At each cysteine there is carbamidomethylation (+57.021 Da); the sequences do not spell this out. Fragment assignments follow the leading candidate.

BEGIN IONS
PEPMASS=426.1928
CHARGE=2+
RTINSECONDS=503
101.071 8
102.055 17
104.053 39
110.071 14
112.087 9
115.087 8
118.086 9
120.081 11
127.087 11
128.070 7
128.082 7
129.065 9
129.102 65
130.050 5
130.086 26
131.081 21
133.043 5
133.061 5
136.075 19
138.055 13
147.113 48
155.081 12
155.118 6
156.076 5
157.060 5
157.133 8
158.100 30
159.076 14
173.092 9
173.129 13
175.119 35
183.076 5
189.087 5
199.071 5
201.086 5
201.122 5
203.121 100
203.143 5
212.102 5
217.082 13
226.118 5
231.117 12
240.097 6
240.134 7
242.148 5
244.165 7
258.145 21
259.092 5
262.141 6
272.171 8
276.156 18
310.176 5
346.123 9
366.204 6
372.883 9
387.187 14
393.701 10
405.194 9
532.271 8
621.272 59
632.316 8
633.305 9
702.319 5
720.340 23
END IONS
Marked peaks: imm(E) at 102.055, imm(M) at 104.053, y_1-H2O at 129.102, y_1-NH3 at 130.086, y_1 at 147.113, SE-CO internal at 189.087, SE-H2O internal at 199.071, a_2 at 203.121, SE internal at 217.082, b_2 at 231.117, y_2-H2O at 258.145, EE internal at 259.092, y_2 at 276.156, SEE internal at 346.123, y_3-H2O at 387.187, y_3 at 405.194, y_5 at 621.272, y_6 at 720.340
Shortlist:
* MVSEEEK, probability 0.98
Explained intensity: 53%; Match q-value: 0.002; Source protein: Coiled-coil domain-containing protein 43 (CCDC43, Q96MW1); Organism: Homo sapiens; Measured neutral mass: 850.371 Da; Order not shown by the fragments: S3-E4

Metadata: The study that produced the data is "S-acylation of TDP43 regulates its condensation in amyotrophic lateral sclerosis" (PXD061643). Source organism: Homo sapiens. The sample: strain: SH-SY5Y; material: cells; genotype: TurboID-TDP43 C244A mutant; extract: streptavidin pull-down. Proteins were proteolysed with trypsin. Fragmentation: HCD; instrument: Q Exactive.